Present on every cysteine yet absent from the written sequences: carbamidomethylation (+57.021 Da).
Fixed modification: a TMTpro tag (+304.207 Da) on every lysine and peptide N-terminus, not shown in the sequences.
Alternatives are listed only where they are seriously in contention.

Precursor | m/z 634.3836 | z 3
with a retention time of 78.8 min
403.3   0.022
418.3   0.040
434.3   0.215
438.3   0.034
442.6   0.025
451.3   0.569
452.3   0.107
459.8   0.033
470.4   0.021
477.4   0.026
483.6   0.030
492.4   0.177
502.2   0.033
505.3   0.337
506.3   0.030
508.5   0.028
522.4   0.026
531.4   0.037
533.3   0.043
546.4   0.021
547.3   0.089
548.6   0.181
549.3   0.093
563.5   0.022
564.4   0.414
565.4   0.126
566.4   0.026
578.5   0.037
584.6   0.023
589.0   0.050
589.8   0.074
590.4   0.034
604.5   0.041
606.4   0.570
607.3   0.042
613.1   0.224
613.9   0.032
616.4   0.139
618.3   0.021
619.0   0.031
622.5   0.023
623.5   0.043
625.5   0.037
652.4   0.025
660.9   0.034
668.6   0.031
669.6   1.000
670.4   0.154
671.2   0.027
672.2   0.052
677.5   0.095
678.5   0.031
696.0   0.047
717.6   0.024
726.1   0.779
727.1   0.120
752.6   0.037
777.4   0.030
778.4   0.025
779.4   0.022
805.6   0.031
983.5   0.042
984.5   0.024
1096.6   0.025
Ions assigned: 451.3 y1; 564.4 y2; 677.5 y3; 805.6 y4; 459.8 y5^2; 623.5 y8^2; 983.5 b6; 492.4 b6^2; 1096.6 b7; 548.6 b7^2; 613.1 b8^2; 669.6 b9^2; 726.1 b10^2; 547.3 y2-17; 452.3 y1 M+1; 565.4 y2 M+1; 678.5 y3 M+1; 984.5 b6 M+1
Sequence: STYNNVLQLIK [0.99]
Molecular formula: C74[13C]14H147N17[15N]4O24
Precursor mass error: +0.6 ppm
Cleavages seen: 6 of 10
From protein: Intermembrane lipid transfer protein VPS13A (VPS13A, Q96RL7)
Position in protein: 978-988
Order not fixed by the main ion series: S1-Y3, N4-V6

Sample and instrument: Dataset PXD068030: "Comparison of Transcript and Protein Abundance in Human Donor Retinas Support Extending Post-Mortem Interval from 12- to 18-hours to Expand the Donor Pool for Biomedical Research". Source species: Homo sapiens. Experimental condition: material: retina (macular punch inferior to fovea); mixed in multiplex: post-mortem interval 12 h and 18 h, 7 donors; fraction: high pH fraction 33% acetonitrile. Enzyme used for proteolysis: trypsin. Note that the data were acquired on Orbitrap Eclipse with CID fragmentation. Expect fragment mass errors of up to 0.5 m/z.